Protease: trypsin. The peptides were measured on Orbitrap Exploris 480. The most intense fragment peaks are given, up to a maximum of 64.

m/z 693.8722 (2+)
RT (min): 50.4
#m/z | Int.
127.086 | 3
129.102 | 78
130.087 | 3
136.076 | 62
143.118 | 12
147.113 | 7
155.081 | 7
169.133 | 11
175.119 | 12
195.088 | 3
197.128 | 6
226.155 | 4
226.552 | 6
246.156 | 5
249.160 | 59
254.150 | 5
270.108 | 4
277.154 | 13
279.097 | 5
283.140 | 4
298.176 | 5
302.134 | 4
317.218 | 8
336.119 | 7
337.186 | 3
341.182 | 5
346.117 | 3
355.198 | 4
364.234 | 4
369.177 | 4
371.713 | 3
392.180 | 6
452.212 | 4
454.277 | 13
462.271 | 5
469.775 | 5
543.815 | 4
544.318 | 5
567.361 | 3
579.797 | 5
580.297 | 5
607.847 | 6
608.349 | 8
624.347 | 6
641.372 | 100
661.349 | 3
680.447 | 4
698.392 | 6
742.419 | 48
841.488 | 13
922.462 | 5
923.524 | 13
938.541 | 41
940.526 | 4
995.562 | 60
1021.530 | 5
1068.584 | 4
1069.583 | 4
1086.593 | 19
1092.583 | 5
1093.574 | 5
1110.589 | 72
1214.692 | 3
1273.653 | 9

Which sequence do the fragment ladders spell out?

Precursor: m/z 693.8722; charge: 2+; neutral mass: 1385.730 Da.

y ladder from the C-terminus, baseline water + proton = 19.018:
y1 175.119: +156.101 = R
y2 246.156: +71.037 = A
y(n) 544.318: +298.162 = a gap, not read here
y(n) 641.372: +97.054 = P
y(n) 742.419: +101.047 = T
y(n) 841.488: +99.069 = V
y(n) 938.541: +97.053 = P
y(n) 995.562: +57.021 = G
y(n) 1110.589: +115.027 = D
y(n) 1273.653: +163.064 = Y
Delta mass, final y ion to intact peptide (MH+): 113.08 = L/I

b series, read from the N-terminus, starting from a proton (1.007):
b2 277.154: +276.147 = a gap that could be L/I + Y
b3 392.180: +115.026 = D

Putting the steps together: LYDGPVTP{298.162}AR. This is not a full sequence. Mass does not tell L from I, so L stands for either.

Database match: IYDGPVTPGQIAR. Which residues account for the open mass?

298.162: GQI, 298.164 by calculation
Its calculated mass is 1385.730 Da, and the precursor gives 1385.730.

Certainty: 99%
Peak annotations:
127.086  int(GP-CO)
136.076  imm(Y)
155.081  int(GP)
169.133  int(PV-CO)
175.119  y1
197.128  int(PV)
246.156  y2
249.160  a2
254.150  int(GPV)
270.108  int(DGP)
277.154  b2
279.097  int(YD)
283.140  int(PGQ)
298.176  int(PVT)
336.119  int(YDG)
355.198  int(GPVT)
369.177  int(DGPV)
371.713  y7^2+
392.180  b3
469.775  y9^2+
544.318  y5
624.347  y6-NH3
641.372  y6
742.419  y7
841.488  y8
938.541  y9
995.562  y10
1092.583  y11-H2O
1110.589  y11
1273.653  y12